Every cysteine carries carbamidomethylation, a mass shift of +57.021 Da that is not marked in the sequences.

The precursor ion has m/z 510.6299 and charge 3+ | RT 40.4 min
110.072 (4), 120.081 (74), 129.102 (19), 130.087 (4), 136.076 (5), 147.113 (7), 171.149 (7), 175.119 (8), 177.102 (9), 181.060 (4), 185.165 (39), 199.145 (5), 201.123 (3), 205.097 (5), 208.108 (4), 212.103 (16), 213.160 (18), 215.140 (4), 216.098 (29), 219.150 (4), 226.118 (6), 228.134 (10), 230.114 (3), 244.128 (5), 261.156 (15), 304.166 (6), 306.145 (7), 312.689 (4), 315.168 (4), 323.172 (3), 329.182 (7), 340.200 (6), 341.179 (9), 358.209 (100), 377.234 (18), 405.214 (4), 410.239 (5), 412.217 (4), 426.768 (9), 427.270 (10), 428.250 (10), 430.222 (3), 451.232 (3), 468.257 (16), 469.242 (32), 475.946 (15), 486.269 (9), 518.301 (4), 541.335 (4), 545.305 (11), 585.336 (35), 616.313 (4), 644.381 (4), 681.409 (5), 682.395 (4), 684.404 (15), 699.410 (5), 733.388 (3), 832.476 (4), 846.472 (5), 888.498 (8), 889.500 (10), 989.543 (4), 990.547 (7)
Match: LVSQITGFVVQPNK - firm
Monoisotopic mass: 1528.8613 Da | Mass error: +4.3 ppm | Share of listed intensity explained: 78% | Bonds covered: 11 of 13 | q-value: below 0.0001 | Measured neutral mass: 1528.868 Da | Order not shown by the fragments: L1-V2, S3-Q4
Peak annotations:
m/z 120.081: F immonium
m/z 129.102: y1-H2O
m/z 130.087: y1-NH3
m/z 147.113: y1
m/z 171.149: int(VV-CO)
m/z 177.102: int(GF-CO)
m/z 185.165: a2
m/z 199.145: int(VV)
m/z 205.097: int(GF)
m/z 212.103: int(PN)
m/z 213.160: b2
m/z 215.140: int(IT)
m/z 216.098: int(SQ)
m/z 226.118: int(QP)
m/z 228.134: int(VQ)
m/z 244.128: y2-NH3
m/z 261.156: y2
m/z 304.166: int(GFV)
m/z 306.145: int(TGF)
m/z 315.168: int(VSQ)
m/z 329.182: int(SQI)
m/z 340.200: y3-H2O
m/z 341.179: y3-NH3
m/z 358.209: y3
m/z 405.214: int(TGFV)
m/z 410.239: b4-H2O
m/z 428.250: b4
m/z 468.257: y4-H2O
m/z 469.242: y4-NH3
m/z 486.269: y4
m/z 541.335: b5
m/z 585.336: y5
m/z 684.404: y6
m/z 699.410: b7
m/z 846.472: b8
m/z 888.498: y8
m/z 989.543: y9

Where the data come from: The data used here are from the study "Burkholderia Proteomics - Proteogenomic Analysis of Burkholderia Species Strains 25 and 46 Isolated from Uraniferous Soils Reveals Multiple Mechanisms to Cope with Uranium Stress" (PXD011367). Derived from Burkholderia sp. H5.7(2011). Sample conditions: strain: SRS-46; genome: SAMN08567954; material: cells; treatment: untreated (no uranium); dose: 0 µM uranium; time: 1 day; medium: 4 M medium with 0.04% yeast extract. The digest was prepared with trypsin. Run on Q Exactive.